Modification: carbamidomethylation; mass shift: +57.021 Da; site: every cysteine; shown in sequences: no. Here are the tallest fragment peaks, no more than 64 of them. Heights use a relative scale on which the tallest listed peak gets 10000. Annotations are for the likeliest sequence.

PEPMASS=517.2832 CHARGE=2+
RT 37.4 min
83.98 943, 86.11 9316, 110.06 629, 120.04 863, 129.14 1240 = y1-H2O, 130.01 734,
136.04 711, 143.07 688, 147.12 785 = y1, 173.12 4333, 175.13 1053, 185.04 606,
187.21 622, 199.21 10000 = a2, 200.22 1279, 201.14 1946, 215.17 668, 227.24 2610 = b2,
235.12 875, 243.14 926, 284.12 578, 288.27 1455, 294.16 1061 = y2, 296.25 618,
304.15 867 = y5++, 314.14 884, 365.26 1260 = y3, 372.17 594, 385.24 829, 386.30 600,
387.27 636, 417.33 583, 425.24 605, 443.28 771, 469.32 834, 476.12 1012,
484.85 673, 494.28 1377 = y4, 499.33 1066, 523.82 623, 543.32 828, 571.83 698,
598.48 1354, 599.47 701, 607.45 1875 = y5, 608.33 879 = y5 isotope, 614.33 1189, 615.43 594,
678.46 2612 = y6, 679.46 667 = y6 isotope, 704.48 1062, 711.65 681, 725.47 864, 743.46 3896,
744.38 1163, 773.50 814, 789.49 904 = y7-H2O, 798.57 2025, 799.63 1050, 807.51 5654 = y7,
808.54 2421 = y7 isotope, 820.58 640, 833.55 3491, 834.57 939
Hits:
  LIEALEAM(ox)K (near certain)
Modified residues: oxidation on M8; Molecular formula: C45H80N10O15S; Calculated monoisotopic mass: 1032.5525 Da; Error: -0.7 ppm; Intensity explained: 36%; Bond coverage: 7 of 8

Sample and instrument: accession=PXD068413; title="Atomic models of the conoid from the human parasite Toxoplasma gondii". Sample: Toxoplasma gondii. The protease used was trypsin. Acquisition was done on Orbitrap Eclipse. Expect fragment mass errors of up to 0.5 m/z.